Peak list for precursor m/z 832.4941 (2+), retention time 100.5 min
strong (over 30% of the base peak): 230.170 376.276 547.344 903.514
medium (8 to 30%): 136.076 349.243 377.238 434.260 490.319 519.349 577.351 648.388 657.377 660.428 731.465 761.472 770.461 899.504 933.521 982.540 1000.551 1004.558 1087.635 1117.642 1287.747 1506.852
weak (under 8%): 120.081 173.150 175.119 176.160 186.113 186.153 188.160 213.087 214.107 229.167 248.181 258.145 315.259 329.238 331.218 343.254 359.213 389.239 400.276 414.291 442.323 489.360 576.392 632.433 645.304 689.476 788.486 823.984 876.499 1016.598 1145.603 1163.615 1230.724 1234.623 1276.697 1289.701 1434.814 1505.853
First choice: [+229.1629]-FGLLAGDLASNK[+229.1629] (prob. 0.99)
PTMs: a TMT 6/10/11-plex tag on the N-terminus and a TMT 6/10/11-plex tag on K12
Formula: C70[13C]8H128N16[15N]2O21
Mass error: +1.6 ppm
Explained intensity: 69%
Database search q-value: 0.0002
Species: Drosophila melanogaster
Order not shown by the fragments: none
Annotated peaks:
* 120.081 = imm(F)
* 230.170 = tag ion
* 349.243 = a1
* 376.276 = y1
* 377.238 = b1
* 434.260 = b2
* 490.319 = y2
* 519.349 = a3
* 547.344 = b3
* 577.351 = y3
* 632.433 = a4
* 648.388 = y4
* 660.428 = b4
* 731.465 = b5
* 761.472 = y5
* 788.486 = b6
* 823.984 = p-NH3++
* 876.499 = y6
* 903.514 = b7
* 933.521 = y7
* 1004.558 = y8
* 1016.598 = b8
* 1087.635 = b9
* 1117.642 = y9
* 1230.724 = y10
* 1287.747 = y11

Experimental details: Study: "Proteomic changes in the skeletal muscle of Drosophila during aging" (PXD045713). Sample origin: Drosophila melanogaster. Recorded for this sample: run type: fraction series; strain: w1118; material: thorax (skeletal muscle), male; mixed conditions: age 1 week and 8 weeks; fraction: 15. Proteins were subjected to digestion with trypsin. Precursors were fragmented using HCD; instrument: Orbitrap Fusion.